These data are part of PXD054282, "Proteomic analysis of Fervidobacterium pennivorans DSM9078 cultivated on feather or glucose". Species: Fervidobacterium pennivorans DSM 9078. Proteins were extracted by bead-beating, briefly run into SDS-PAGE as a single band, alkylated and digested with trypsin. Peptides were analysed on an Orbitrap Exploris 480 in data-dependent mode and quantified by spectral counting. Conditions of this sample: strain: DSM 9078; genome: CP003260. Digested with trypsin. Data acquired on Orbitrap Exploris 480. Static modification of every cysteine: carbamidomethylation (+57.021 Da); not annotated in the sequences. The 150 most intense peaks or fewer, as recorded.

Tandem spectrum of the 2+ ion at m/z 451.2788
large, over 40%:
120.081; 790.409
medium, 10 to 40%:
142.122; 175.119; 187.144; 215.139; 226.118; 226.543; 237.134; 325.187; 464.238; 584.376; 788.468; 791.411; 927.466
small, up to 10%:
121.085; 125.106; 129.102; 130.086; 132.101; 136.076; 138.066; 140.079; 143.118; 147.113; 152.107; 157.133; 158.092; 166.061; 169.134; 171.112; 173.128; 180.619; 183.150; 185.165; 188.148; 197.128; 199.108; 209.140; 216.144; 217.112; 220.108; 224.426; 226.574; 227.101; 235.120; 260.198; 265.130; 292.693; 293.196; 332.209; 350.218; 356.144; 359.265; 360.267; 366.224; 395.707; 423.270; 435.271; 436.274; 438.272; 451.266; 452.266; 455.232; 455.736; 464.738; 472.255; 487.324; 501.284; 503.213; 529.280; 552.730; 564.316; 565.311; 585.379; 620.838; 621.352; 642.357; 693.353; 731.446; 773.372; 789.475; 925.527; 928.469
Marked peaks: 120.081 = Imm-F, 121.085 = Imm-F iso1, 129.102 = y1-H2O, 130.086 = y1-NH3, 143.118 = a2, 147.113 = y1, 171.112 = b2, 260.198 = y2, 292.693 = y5++, 293.196 = y5++ iso1, 325.187 = internal-PQV, 359.265 = y3, 360.267 = y3 iso1, 366.224 = y6++, 438.272 = internal-PQVL, 472.255 = internal-FPQV, 487.324 = y4, 584.376 = y5, 585.379 = y5 iso1, 642.357 = b6, 731.446 = y6, 788.468 = y7, 789.475 = y7 iso1
Potential peptides:
- LGFPQVLK: 99%
PTMs: none
Elemental formula: C44H72N10O10
Theoretical neutral mass: 900.5433 Da
Explained intensity: 31%
Protein: Succinyl-CoA synthetase, beta subunit (Ferpe_0305, H9UAA3)
Position in protein: 43-50
Organism: Fervidobacterium pennivorans
Measured neutral mass: 900.543 Da
Order not shown by the fragments: none
Likely also present: LTIVHPEEFLR, 3+, precursor 451.92. Ions: 175.119 = y1, 215.139 = b2, 435.271 = y3, 564.316 = y4, 693.353 = y5, 790.409 = y6, 927.466 = y7